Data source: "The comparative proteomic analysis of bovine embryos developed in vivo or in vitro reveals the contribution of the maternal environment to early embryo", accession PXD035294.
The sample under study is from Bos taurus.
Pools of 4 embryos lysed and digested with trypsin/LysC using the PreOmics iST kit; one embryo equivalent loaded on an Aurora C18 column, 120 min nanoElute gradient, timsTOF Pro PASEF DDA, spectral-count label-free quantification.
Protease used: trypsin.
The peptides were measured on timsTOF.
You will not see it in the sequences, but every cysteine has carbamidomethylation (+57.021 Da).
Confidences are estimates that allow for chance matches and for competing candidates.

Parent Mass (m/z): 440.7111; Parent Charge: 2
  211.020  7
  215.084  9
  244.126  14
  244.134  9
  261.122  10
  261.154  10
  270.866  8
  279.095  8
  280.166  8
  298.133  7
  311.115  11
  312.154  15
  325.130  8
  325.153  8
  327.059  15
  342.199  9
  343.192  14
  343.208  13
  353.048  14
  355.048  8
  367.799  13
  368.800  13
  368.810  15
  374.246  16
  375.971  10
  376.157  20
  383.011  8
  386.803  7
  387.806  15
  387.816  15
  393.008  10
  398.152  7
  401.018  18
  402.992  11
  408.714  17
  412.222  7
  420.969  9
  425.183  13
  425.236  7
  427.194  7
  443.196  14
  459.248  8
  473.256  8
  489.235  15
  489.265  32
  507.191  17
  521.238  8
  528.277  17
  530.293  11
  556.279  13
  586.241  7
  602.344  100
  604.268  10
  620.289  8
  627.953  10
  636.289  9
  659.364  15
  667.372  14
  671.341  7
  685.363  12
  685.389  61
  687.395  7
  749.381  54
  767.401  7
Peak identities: 261.154 is y2 +NK | 489.265 is y4 +DL | 602.344 is y5 +L | 749.381 is y6 +M[Oxidation] | 507.191 is b4 | 244.126 is y2-NH3 | 685.389 is y6-CH4SO | 215.084 is b2-CH4SO | 443.196 is b4-CH4SO | 556.279 is b5-CH4SO | 408.714 is parent-CH4SO++ | 342.199 is int(LDL) | 489.235 is int(M[Oxidation]LDL)
Match: MM[Oxidation]LDLNK
Certainty: likely
Also possible: M[Oxidation]MLDLNK (long shot)
Species: Bos taurus
Observed mass: 879.408 Da